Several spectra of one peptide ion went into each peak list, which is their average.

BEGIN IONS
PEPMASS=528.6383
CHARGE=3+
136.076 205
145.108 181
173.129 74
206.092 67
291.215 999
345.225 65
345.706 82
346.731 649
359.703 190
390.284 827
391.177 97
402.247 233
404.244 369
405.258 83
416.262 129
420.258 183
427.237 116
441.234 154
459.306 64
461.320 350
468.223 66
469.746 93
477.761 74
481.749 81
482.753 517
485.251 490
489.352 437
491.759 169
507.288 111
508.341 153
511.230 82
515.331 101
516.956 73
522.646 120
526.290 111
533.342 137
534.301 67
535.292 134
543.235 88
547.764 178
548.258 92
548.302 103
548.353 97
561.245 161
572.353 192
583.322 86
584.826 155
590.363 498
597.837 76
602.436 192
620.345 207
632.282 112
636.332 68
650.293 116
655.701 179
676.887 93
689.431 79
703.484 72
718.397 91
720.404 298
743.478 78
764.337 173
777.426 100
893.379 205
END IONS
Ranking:
1) [+144.1021]-SIAVFDDK[+144.1021]EK[+144.1021] (secure)
Monoisotopic mass: 1582.8932 Da | Bond coverage: 8 of 9
Annotation:
mz,ion
145.108,cleaved tag
291.215,y1
345.225,b2
346.731,y3^2
402.247,y2-H2O
404.244,y4^2
416.262,b3
420.258,y2
515.331,b4
526.290,y6-H2O^2
535.292,y6^2
584.826,y7^2
620.345,y8^2
676.887,y9^2
777.426,b6

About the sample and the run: This sample is of Plasmodium falciparum origin. Ion dissociation was performed by HCD.